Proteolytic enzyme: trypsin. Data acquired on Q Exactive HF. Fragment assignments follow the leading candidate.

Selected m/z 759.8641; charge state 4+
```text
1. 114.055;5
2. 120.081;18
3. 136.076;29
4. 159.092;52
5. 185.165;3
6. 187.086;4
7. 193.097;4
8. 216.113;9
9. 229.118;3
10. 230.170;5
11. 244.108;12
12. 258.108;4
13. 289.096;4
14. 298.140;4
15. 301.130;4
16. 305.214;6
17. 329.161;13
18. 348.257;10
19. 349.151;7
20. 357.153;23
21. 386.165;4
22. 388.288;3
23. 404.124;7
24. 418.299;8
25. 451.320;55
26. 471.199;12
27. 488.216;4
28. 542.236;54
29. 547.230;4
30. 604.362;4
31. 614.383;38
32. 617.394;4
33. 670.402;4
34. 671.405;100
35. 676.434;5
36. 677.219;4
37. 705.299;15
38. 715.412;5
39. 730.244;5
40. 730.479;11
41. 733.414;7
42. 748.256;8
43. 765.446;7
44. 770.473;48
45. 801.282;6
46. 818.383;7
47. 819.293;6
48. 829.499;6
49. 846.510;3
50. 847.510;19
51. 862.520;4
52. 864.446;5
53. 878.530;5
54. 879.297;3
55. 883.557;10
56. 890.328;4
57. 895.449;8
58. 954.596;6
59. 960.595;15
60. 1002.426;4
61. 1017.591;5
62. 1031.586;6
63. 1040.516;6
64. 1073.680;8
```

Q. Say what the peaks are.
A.
- y1 +K[TMTpro], 451.320
- y2 +Y, 614.383
- y3 +G, 671.405
- y4 +V, 770.473
- y5 +I, 883.557
- y6 +A, 954.596
- b1 +[Acetyl]-A, 114.055
- b3 +GW, 357.153
- b4 +N, 471.199
- b5 +A, 542.236
- b6 +Y, 705.299
- b7 +I, 818.383
- b9-H2O, 1002.426
- a3, 329.161
- int(GW-CO), 216.113
- int(ID), 229.118
- int(GW), 244.108
- int(DAA), 258.108
- int(C[Carbamidomethyl]Q), 289.096
- int(WN), 301.130
- int(NAY), 349.151
- int(QDAA), 386.165
- int(C[Carbamidomethyl]QD), 404.124
- Imm-Y, 136.076
- Imm-W, 159.092
- whole tag, 305.214

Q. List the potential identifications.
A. [Acetyl]-AGWNAYIDSLMADGTC[Carbamidomethyl]QDAAIVGYK[TMTpro] 0.99

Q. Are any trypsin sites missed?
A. Zero.

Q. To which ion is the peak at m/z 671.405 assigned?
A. Peak m/z 671.405 -> y3: the last 3 residues (GYK), charge 1+.

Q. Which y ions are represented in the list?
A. y1, y2, y3, y4, y5 and y6.